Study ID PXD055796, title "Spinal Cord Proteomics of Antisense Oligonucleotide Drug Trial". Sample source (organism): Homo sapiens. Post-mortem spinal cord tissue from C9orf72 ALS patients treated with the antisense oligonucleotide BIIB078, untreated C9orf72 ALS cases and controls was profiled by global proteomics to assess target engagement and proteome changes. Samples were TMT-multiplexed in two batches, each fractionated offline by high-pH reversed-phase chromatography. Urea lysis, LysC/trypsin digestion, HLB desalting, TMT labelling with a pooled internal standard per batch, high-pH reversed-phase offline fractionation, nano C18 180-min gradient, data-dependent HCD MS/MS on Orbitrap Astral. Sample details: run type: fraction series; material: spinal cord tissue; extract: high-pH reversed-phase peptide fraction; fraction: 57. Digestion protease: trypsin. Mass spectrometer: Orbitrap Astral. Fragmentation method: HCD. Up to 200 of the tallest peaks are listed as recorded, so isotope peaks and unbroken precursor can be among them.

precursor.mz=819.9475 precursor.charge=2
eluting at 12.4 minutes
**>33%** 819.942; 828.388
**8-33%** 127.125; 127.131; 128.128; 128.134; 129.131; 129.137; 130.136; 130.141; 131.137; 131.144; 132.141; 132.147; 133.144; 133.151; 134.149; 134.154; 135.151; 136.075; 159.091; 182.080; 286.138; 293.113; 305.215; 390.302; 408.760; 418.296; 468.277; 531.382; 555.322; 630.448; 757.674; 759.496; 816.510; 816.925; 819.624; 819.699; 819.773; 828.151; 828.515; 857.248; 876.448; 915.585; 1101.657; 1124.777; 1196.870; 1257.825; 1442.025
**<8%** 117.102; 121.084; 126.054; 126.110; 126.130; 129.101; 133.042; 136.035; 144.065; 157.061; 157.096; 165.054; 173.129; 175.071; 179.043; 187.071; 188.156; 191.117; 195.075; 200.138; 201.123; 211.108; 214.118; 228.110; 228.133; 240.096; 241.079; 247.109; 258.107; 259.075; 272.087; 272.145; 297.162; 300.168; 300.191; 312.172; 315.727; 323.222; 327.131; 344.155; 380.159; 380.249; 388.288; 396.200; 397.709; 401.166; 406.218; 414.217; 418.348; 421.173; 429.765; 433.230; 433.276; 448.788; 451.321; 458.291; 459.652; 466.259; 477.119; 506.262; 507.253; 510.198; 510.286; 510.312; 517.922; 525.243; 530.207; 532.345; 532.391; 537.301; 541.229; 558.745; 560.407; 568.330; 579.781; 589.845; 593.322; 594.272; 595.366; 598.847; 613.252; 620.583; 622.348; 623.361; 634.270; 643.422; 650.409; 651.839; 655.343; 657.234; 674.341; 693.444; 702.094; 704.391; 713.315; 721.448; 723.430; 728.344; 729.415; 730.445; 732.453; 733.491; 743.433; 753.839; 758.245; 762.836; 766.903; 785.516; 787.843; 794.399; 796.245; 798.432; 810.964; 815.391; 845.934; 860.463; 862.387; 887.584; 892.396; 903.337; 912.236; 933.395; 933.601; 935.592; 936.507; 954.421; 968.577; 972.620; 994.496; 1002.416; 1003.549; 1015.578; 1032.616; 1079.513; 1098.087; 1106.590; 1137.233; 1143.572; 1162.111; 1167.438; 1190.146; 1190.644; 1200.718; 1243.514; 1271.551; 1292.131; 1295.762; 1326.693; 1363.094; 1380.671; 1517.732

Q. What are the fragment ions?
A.
reporter ion 126.130
reporter ion 127.125
reporter ion 127.131
reporter ion 128.128
reporter ion 128.134
reporter ion 129.131
reporter ion 129.137
reporter ion 130.136
reporter ion 130.141
reporter ion 131.137
reporter ion 131.144
reporter ion 132.141
reporter ion 132.147
reporter ion 133.144
reporter ion 133.151
reporter ion 134.149
reporter ion 134.154
reporter ion 135.151
imm. Y 136.075
y1 182.080
internal GVG 214.118
internal VEG 286.138
y2-H2O 293.113
whole tag 305.215
a1 390.302
b1 418.296
y3-H2O 421.173
b2 531.382
b3 630.448
b4 759.496
b5 816.510
y8-H2O 862.387
a6 887.584
b6 915.585
b7 972.620
b8 1101.657
b9 1200.718

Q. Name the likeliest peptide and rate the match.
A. (tmtpro)-ILVEGVGEVQEY (0.99)

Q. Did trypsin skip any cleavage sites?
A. None present.